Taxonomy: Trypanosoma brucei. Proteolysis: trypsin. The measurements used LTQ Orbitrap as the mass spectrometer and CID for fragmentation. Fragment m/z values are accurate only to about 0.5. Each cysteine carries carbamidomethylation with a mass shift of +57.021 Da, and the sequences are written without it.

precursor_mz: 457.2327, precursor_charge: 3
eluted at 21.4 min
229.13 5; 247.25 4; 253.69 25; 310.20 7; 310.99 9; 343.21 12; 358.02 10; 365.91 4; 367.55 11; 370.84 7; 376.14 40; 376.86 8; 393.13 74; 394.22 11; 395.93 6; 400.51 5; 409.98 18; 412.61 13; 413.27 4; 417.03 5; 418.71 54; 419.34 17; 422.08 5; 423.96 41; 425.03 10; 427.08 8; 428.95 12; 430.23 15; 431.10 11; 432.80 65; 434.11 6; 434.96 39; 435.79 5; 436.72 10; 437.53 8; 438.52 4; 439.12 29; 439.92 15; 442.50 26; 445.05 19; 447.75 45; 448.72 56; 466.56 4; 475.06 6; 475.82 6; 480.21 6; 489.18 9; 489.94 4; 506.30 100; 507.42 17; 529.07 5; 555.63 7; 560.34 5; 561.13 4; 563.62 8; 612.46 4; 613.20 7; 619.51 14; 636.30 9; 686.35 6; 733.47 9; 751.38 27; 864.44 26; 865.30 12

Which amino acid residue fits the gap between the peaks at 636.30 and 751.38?
Peak-to-peak difference 115.08; matches aspartate (D), residue mass 115.03.

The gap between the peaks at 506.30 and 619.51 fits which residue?
The residue matching the gap of 113.21 is leucine or isoleucine (L/I), residue mass 113.08.

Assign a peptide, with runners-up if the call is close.
SYRNDDIIVM(ox)K, near certain, 99%

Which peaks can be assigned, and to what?
253.69 y4(2+)
376.14 b6(2+)
393.13 y3
394.22 y3 iso1
423.96 b7-18(2+)
432.80 b7(2+)
489.18 b8(2+)
506.30 y4
507.42 y4 iso1
560.34 y9(2+)
612.46 b10(2+)
619.51 y5
636.30 b5
751.38 b6
864.44 b7
865.30 b7 iso1